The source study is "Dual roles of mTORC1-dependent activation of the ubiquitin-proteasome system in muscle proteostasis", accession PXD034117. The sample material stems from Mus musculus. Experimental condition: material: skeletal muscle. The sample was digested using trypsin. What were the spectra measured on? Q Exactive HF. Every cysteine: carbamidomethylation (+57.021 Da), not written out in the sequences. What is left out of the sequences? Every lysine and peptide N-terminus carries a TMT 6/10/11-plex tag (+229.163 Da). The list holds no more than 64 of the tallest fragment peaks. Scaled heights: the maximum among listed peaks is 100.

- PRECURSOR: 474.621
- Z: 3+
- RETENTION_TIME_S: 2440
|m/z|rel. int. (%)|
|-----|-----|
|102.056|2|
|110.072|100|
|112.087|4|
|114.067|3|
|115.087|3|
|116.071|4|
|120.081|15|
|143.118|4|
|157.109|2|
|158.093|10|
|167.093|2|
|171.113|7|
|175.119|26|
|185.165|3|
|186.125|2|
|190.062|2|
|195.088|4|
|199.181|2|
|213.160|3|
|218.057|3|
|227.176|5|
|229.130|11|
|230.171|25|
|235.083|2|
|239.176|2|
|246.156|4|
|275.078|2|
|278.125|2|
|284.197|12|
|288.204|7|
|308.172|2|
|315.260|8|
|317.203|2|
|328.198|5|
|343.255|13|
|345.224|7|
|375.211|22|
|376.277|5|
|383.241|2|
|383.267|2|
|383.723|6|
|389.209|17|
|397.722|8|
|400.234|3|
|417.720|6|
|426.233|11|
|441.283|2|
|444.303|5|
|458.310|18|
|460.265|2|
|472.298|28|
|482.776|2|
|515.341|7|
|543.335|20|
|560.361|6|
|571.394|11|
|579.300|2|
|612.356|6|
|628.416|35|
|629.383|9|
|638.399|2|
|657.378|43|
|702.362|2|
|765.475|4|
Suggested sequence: LEANHGLLVAR
Certainty: confident
Chemical formula: C60[13C]4H109N18[15N]O17; Bond coverage: 10 of 10; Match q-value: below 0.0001; Source protein: Caveolae-associated protein 3 (Cavin3, Q91VJ2); Protein positions: 109-119
Peak annotations: 102.056 -> imm(E); 110.072 -> imm(H); 112.087 -> imm(R-NH3); 143.118 -> int(GL-CO); 157.109 -> y1-H2O; 158.093 -> y1-NH3; 167.093 -> int(HG-CO); 171.113 -> int(GL); 175.119 -> y1; 185.165 -> int(LV-CO); 195.088 -> int(HG); 199.181 -> int(LL-CO); 213.160 -> int(LV); 227.176 -> int(LL); 229.130 -> y2-NH3; 230.171 -> cleaved tag; 246.156 -> y2; 284.197 -> int(GLL); 308.172 -> int(HGL); 315.260 -> a1; 328.198 -> y3-NH3; 343.255 -> b1; 345.224 -> y3; 383.241 -> y7 2+; 383.267 -> int(GLLV); 389.209 -> b5-NH3 2+; 397.722 -> b5 2+; 417.720 -> b6-NH3 2+; 426.233 -> b6 2+; 441.283 -> y4-NH3; 444.303 -> a2; 458.310 -> y4; 472.298 -> b2; 482.776 -> b7 2+; 515.341 -> a3; 543.335 -> b3; 571.394 -> y5; 628.416 -> y6; 629.383 -> a4; 657.378 -> b4; 765.475 -> y7